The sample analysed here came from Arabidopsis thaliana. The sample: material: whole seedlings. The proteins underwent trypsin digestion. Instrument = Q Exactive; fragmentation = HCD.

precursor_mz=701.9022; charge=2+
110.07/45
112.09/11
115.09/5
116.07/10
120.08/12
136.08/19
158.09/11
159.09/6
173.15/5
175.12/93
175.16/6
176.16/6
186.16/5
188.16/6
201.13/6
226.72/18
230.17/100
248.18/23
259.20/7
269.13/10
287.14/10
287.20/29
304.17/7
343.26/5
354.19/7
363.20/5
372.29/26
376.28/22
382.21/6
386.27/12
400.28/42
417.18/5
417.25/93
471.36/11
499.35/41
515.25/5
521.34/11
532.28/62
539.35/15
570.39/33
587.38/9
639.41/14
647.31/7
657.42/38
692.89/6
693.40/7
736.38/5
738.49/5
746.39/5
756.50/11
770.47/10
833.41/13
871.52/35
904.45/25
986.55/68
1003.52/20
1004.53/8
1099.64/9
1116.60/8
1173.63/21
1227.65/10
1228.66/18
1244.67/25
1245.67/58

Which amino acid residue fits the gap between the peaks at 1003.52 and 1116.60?
Peak-to-peak difference 113.08; matches leucine or isoleucine (L/I), residue mass 113.08.

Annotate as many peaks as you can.
y1 175.12 | y2 304.17 | y3 417.25 | y4 532.28 | y5 647.31 | y7 833.41 | y8 904.45 | y9 1003.52 | y10 1116.60 | b1 287.20 | b2 400.28 | b3 499.35 | b4 570.39 | b5 657.42 | b6 756.50 | b7 871.52 | b8 986.55 | b9 1099.64 | y1-NH3 158.09 | y2-NH3 287.14 | y4-NH3 515.25 | b5-H2O 639.41 | b6-H2O 738.49 | a1 259.20 | a2 372.29 | a3 471.36 | precursor-H2O++ 692.89 | imm(R-NH3) 112.09 | whole tag 230.17 | precursor-H2O++ 13C 693.40 | y9 13C 1004.53

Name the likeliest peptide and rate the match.
(+229.16)-GLVASVDDLER
How sure: 99%

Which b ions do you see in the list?
b1, b2, b3, b4, b5, b6, b7, b8 and b9.